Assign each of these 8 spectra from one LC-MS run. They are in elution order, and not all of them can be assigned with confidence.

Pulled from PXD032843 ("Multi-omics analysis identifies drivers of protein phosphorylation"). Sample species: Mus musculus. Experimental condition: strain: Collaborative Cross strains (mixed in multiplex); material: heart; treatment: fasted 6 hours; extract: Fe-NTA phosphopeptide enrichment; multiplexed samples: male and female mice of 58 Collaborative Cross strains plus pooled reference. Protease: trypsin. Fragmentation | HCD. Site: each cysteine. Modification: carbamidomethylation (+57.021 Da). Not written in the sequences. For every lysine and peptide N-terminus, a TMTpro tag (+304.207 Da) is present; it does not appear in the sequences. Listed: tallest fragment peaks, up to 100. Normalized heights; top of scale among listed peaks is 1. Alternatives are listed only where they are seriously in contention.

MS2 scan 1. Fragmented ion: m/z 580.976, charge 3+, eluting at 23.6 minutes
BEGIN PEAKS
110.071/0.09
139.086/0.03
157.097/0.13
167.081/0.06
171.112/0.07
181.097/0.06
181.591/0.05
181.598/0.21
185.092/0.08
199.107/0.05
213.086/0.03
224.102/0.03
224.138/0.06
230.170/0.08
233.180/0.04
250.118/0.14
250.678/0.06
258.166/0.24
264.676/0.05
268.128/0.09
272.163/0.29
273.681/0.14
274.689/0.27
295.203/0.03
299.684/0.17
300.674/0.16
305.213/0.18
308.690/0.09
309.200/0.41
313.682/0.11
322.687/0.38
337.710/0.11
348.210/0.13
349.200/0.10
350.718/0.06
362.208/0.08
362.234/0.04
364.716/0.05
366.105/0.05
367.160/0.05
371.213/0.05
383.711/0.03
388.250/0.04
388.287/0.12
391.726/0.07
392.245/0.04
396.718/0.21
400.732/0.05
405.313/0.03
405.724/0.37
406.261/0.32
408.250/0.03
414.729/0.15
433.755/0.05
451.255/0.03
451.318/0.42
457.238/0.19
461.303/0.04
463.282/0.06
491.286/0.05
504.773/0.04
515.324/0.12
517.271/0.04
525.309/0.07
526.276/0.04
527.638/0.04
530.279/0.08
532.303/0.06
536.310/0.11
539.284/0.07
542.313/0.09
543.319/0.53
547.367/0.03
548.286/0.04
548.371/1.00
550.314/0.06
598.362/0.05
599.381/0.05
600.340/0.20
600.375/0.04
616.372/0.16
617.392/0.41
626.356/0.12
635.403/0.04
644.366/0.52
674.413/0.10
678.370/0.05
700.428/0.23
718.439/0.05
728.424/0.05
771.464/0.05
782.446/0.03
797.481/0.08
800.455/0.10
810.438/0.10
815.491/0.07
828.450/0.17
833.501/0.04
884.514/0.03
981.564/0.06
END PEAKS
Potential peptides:
* THTPSPTS(ph)PK: weak
* THTPSPT(ph)SPK: weak
From protein: Adenylyl cyclase-associated protein 2 (Cap2, Q9CYT6)
Species: Mus musculus
Fragment matches, taking the likeliest candidate:
451.32,y1
548.37,y2
274.69,y2++
457.24,y5++
406.26,b1
543.32,b2
272.16,b2++
644.37,b3
322.69,b3++
371.21,b4++
828.45,b5
414.73,b5++
617.39,y3-H3PO4
309.20,y3-H3PO4++
718.44,y4-H3PO4
815.49,y5-H3PO4
408.25,y5-H3PO4++
525.31,b2-H2O
626.36,b3-H2O
313.68,b3-H2O++
362.21,b4-H2O++
810.44,b5-H2O
405.72,b5-H2O++
504.77,b7-H2O++
548.29,b8-H3PO4++
515.32,a2
616.37,a3
800.46,a5
157.10,internal PS-CO
167.08,internal PS-H2O
171.11,internal TP-CO
181.10,internal TP-H2O
185.09,internal PS
199.11,internal TP
366.11,internal PTS(ph)
110.07,immonium H
305.21,intact tag

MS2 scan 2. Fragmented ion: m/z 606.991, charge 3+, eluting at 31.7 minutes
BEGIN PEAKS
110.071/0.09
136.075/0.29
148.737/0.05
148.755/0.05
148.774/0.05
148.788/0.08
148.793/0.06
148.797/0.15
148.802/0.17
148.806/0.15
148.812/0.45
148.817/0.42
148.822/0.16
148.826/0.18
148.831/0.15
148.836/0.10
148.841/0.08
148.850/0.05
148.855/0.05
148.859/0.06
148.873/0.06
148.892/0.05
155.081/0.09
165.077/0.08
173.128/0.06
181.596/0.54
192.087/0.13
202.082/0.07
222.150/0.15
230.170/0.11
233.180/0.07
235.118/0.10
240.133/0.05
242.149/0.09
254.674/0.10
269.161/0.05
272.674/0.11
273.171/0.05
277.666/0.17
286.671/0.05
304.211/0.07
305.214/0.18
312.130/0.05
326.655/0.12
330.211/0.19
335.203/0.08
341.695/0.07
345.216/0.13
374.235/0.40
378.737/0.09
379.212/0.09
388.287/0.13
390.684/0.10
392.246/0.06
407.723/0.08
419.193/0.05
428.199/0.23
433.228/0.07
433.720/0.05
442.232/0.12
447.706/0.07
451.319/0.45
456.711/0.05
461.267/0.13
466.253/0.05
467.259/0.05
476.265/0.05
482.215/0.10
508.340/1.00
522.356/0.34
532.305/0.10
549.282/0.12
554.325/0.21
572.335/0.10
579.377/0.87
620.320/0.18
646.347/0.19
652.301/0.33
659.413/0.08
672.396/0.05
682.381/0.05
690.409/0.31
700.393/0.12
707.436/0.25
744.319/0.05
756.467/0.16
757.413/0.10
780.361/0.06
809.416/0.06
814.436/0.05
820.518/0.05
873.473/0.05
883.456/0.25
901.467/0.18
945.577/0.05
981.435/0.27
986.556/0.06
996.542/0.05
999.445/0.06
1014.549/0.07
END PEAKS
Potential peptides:
* S(ph)PTQGGSLQAGK: very strong
Modifications: phosphorylation on S1
Monoisotopic mass: 1817.9534 Da
Cleavages seen: 5 of 11
From protein: ADP-ribosylhydrolase like 1 (Adprhl1, A0A0N4SVK8)
Species: Mus musculus
Fragment matches:
451.32,y1
508.34,y2
254.67,y2++
579.38,y3
707.44,y4
820.52,y5
999.45,b7
690.41,y4-NH3
572.34,b3-H3PO4
652.30,b3-H2O
700.39,b4-H3PO4
780.36,b4-H2O
757.41,b5-H3PO4
814.44,b6-H3PO4
901.47,b7-H3PO4
981.44,b7-H2O
1014.55,b8-H3PO4
202.08,internal GGS
305.21,intact tag

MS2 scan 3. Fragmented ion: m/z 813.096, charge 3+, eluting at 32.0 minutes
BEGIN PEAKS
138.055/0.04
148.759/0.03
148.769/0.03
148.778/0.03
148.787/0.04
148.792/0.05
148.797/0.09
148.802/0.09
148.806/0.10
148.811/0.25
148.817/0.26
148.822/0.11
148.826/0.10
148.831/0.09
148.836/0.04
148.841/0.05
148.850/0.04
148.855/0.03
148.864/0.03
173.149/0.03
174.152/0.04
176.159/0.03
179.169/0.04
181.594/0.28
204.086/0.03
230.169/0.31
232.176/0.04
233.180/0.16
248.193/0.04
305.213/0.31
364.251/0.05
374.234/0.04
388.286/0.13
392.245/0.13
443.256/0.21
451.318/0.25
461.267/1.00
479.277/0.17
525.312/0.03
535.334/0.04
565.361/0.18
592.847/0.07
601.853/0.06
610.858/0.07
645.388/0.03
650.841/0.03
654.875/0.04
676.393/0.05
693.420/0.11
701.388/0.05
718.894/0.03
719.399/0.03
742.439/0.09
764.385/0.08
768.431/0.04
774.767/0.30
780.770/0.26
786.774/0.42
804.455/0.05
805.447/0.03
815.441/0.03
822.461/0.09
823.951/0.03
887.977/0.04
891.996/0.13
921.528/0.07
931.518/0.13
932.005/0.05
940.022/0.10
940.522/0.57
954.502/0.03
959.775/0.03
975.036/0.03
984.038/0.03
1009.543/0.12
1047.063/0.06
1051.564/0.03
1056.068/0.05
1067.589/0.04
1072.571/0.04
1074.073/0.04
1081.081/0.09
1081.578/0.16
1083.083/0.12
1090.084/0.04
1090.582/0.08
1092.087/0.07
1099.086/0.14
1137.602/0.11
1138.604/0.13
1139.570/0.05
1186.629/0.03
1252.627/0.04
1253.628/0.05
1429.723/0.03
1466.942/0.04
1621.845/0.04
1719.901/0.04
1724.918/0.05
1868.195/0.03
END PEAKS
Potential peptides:
* SS(ph)PPKDSEVEQNK: very strong
Modifications: phosphorylation on S2
Monoisotopic mass: 2436.2719 Da
Cleavages seen: 9 of 12
From protein: Dystrobrevin alpha (Dtna, Q9D2N4)
Species: Mus musculus
Fragment matches:
451.32,y1
565.36,y2
693.42,y3
822.46,y4
921.53,y5
461.27,y5++
1137.60,y7
1252.63,y8
940.02,y11++
392.25,b1
650.84,b6++
676.39,y3-NH3
804.46,y4-H2O
601.85,b6-H3PO4++
823.95,b10-H3PO4++
887.98,b11-H3PO4++
364.25,a1
645.39,internal PKD
742.44,internal PPKD
305.21,intact tag
1138.60,y7 isotope
1253.63,y8 isotope

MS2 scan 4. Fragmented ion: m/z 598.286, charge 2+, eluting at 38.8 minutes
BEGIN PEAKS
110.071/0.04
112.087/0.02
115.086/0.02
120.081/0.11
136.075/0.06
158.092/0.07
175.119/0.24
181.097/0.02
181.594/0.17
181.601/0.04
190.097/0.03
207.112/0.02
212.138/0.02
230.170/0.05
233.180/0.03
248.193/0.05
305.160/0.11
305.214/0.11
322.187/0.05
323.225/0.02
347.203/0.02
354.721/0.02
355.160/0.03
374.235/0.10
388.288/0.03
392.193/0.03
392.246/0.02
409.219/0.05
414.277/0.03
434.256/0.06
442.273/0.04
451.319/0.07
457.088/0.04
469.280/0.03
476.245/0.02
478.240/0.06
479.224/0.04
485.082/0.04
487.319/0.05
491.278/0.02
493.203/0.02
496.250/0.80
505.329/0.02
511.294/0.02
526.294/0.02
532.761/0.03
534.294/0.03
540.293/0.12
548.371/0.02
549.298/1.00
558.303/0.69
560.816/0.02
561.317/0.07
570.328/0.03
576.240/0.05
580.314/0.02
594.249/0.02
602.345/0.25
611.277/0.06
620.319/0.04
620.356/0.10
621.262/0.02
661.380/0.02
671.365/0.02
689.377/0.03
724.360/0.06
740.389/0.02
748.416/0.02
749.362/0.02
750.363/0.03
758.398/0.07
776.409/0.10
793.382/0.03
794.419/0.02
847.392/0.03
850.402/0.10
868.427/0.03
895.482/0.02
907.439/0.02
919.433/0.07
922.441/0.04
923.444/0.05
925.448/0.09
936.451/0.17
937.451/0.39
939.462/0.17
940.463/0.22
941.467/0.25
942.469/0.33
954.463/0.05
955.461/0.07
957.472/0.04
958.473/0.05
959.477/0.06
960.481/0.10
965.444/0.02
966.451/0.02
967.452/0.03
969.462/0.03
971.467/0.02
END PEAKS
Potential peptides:
* S(ph)IDSSFR: very strong
Modifications: phosphorylation on S1
Monoisotopic mass: 1194.5607 Da
Cleavages seen: 6 of 6
From protein: Heat shock 70 kDa protein 12B (Hspa12b, Q9CZJ2)
Species: Mus musculus
Fragment matches:
175.12,y1
322.19,y2
409.22,y3
496.25,y4
611.28,y5
724.36,y6
158.09,y1-NH3
305.16,y2-NH3
392.19,y3-NH3
478.24,y4-H2O
479.22,y4-NH3
594.25,y5-NH3
487.32,b2-H3PO4
602.35,b3-H3PO4
689.38,b4-H3PO4
776.41,b5-H3PO4
549.30,precursor-H3PO4++
112.09,immonium R-NH3
120.08,immonium F
305.21,intact tag

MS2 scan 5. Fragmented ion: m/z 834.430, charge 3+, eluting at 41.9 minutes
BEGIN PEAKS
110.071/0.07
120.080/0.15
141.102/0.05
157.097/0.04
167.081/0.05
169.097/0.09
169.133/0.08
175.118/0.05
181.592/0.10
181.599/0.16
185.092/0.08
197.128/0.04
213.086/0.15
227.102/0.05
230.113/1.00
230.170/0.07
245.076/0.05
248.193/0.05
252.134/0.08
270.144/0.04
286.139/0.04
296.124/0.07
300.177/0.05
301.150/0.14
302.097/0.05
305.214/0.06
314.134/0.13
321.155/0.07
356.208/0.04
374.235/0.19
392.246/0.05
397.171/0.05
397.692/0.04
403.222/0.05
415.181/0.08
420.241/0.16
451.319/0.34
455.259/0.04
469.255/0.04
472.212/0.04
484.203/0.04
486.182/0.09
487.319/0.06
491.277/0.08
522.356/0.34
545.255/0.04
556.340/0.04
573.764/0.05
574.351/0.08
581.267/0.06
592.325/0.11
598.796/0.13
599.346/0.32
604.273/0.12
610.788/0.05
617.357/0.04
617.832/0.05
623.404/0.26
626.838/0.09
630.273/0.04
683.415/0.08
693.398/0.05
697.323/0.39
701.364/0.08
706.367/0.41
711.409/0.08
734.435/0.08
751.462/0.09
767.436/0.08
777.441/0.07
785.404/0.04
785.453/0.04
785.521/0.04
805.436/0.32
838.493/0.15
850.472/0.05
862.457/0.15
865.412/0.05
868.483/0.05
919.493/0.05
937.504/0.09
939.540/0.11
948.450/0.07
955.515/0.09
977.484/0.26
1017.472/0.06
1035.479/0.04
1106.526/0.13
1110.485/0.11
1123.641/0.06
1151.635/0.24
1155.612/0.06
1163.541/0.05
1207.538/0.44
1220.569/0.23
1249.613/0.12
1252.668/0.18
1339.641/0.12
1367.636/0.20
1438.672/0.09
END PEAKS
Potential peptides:
* S(ph)PQPATSPVPSETSQTAK: very strong
Modifications: phosphorylation on S1
Monoisotopic mass: 2500.2707 Da
Cleavages seen: 11 of 17
From protein: Unconventional myosin-XVIIIa (Myo18a, A0A4Y5WWJ7)
Species: Mus musculus
Fragment matches:
451.32,y1
522.36,y2
623.40,y3
751.46,y4
838.49,y5
939.54,y6
1155.61,y8
1252.67,y9
626.84,y9++
472.21,b1
697.32,b3
865.41,b5
1249.61,b9
734.44,y4-NH3
617.83,y9-H2O++
599.35,b3-H3PO4
767.44,b5-H3PO4
868.48,b6-H3PO4
948.45,b6-H2O
955.52,b7-H3PO4
1035.48,b7-H2O
1151.64,b9-H3PO4
252.13,internal PAT-H2O
270.14,internal PAT
286.14,internal TSP
296.12,internal PSE-H2O
301.15,internal QTA
314.13,internal PSE
415.18,internal PSET
630.27,internal PSETSQ
305.21,intact tag

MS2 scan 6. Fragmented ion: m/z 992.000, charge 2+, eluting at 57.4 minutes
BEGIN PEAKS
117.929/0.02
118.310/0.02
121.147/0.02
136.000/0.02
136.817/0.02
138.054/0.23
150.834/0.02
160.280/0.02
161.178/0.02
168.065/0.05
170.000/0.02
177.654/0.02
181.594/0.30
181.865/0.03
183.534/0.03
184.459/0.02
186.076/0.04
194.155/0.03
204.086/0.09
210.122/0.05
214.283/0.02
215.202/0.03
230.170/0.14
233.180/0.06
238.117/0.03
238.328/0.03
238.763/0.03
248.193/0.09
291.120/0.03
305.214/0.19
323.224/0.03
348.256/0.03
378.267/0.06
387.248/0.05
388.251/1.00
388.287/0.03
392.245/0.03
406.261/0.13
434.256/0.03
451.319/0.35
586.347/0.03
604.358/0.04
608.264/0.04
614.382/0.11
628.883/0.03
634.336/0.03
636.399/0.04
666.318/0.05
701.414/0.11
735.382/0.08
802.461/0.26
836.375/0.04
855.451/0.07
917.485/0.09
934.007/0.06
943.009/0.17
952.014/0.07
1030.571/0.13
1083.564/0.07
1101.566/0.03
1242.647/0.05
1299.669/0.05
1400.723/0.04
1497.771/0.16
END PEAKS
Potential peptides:
* T(ph)PTGPDLDTSYK: very strong
Modifications: phosphorylation on T1
Monoisotopic mass: 1981.9895 Da
Cleavages seen: 10 of 11
From protein: Nesprin-1 (Syne1, Q6ZWR6)
Species: Mus musculus
Fragment matches:
451.32,y1
614.38,y2
701.41,y3
802.46,y4
917.49,y5
1030.57,y6
1242.65,y8
1299.67,y9
1400.72,y10
1497.77,y11
586.35,b3-H3PO4
666.32,b3-H2O
855.45,b6-H3PO4
1083.56,b8-H3PO4
943.01,precursor-H3PO4++
305.21,intact tag

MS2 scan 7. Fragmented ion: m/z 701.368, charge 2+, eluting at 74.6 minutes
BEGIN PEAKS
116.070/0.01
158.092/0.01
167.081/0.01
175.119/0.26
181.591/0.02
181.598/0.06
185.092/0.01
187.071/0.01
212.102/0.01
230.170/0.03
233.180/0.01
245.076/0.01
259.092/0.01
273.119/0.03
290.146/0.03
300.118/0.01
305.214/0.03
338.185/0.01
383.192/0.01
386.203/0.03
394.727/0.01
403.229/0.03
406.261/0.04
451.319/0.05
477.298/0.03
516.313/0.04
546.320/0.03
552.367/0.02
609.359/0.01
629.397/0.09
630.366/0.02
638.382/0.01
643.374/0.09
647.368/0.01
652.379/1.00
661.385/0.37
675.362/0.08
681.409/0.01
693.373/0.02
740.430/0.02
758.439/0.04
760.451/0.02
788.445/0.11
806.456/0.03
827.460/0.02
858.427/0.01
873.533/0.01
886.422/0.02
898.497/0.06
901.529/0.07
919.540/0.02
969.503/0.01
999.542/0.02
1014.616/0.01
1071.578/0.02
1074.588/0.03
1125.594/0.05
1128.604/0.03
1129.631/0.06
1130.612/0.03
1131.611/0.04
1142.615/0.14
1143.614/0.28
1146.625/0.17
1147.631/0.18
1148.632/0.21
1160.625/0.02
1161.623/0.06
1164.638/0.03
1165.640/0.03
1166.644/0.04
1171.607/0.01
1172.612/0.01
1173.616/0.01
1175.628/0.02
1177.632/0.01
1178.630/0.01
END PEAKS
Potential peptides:
* TAS(ph)ELLLDR: very strong
Modifications: phosphorylation on S3
Monoisotopic mass: 1400.7237 Da
Cleavages seen: 8 of 8
Fragment matches:
175.12,y1
290.15,y2
403.23,y3
516.31,y4
629.40,y5
758.44,y6
406.26,b1
477.30,b2
886.42,b5
158.09,y1-NH3
273.12,y2-NH3
386.20,y3-NH3
740.43,y6-H2O
827.46,y7-H3PO4
898.50,y8-H3PO4
546.32,b3-H3PO4
675.36,b4-H3PO4
788.45,b5-H3PO4
901.53,b6-H3PO4
1014.62,b7-H3PO4
1129.63,b8-H3PO4
858.43,a5
652.38,precursor-H3PO4++
305.21,intact tag

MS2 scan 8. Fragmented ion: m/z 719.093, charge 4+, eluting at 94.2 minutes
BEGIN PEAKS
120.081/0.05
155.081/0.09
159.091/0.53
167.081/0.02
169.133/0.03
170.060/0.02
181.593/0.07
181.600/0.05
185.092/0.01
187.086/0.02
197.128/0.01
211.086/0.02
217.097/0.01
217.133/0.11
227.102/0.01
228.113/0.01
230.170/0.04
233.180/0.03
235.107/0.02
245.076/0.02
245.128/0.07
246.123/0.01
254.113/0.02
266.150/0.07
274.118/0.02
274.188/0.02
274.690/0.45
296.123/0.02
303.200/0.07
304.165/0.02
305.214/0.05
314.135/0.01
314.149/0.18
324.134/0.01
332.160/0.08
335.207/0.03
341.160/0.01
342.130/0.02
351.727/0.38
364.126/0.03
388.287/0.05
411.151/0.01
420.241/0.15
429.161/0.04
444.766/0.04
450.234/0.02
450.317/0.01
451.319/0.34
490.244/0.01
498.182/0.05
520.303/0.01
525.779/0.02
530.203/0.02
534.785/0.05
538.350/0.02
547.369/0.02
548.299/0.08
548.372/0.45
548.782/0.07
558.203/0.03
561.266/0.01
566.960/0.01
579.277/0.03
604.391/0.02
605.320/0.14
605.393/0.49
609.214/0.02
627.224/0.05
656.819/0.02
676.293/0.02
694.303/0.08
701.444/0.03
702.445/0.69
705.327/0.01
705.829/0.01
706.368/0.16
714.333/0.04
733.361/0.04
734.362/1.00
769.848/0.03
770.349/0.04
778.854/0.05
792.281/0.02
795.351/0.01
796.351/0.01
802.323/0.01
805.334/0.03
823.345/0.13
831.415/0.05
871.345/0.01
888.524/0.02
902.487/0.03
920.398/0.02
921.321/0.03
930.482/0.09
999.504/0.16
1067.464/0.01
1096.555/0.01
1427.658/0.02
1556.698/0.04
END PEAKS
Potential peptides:
* DQGEPVS(ph)PSEDEPFSWPGPK: very strong
Modifications: phosphorylation on S7
Monoisotopic mass: 2872.3454 Da
Cleavages seen: 11 of 19
From protein: Rho GTPase-activating protein 21 (Arhgap21, Q6DFV3)
Species: Mus musculus
Fragment matches:
451.32,y1
548.37,y2
274.69,y2++
605.39,y3
303.20,y3++
702.45,y4
351.73,y4++
888.52,y5
444.77,y5++
420.24,b1
548.30,b2
605.32,b3
734.36,b4
831.42,b5
930.48,b6
999.50,b7-H3PO4
1096.56,b8-H3PO4
1427.66,b11-H3PO4
1556.70,b12-H3PO4
520.30,a2
706.37,a4
902.49,a6
155.08,internal PG
167.08,internal PS-H2O
169.13,internal PV-CO
185.09,internal PS
197.13,internal PV
217.10,internal FS-H2O
217.13,internal PF-CO
227.10,internal EP
235.11,internal FS
245.08,internal ED
245.13,internal PF
246.12,internal SW-CO
274.12,internal SW
296.12,internal PSE-H2O
314.14,internal PSE
314.15,internal PFS-H2O
332.16,internal PFS
341.16,internal WPG
342.13,internal DEP
364.13,internal PVS(ph)
429.16,internal PSED
558.20,internal PSEDE
120.08,immonium F
159.09,immonium W
305.21,intact tag